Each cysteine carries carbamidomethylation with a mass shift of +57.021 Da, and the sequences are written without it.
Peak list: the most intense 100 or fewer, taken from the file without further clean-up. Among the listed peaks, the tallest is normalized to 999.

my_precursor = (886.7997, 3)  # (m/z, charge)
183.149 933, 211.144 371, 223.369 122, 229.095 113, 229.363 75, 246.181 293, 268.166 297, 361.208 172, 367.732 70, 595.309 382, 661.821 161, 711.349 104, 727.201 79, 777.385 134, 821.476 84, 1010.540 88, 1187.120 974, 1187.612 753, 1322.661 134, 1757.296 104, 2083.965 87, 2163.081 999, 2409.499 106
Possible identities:
  ATIPIADENSRLYYVMLLSFDVK (prob. 0.90)
Formula: C122H192N28O36S; Calculated mass: 2657.3775 Da; Precursor mass error: -0.1 ppm; Bonds covered: 6 of 22; Source protein: Roadblock/LAMTOR2 domain-containing protein (NVIE_016030, A0A060HKV5); Protein positions: 88-110; Organism: Nitrososphaera viennensis
Fragment matches: int(IP-CO) 183.15; int(IP) 211.14; y2 246.18; b3-H2O 268.17; y3 361.21; y5 595.31; y7 821.48; y20++ 1187.12; y20++ isotope 1187.61; y18 2163.08

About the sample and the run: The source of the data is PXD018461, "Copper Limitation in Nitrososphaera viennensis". The sample under study is from Nitrososphaera viennensis EN76. Conditions of this sample: strain: EN76; material: cells; treatment: copper limitation (TETA chelator); time: 13 days; extract: TRIzol protein extract. Protein digestion was performed with trypsin. Measurements were performed with Q Exactive Plus as the instrument. Where isotope peaks gave a fragment's charge, it was converted to its singly charged m/z.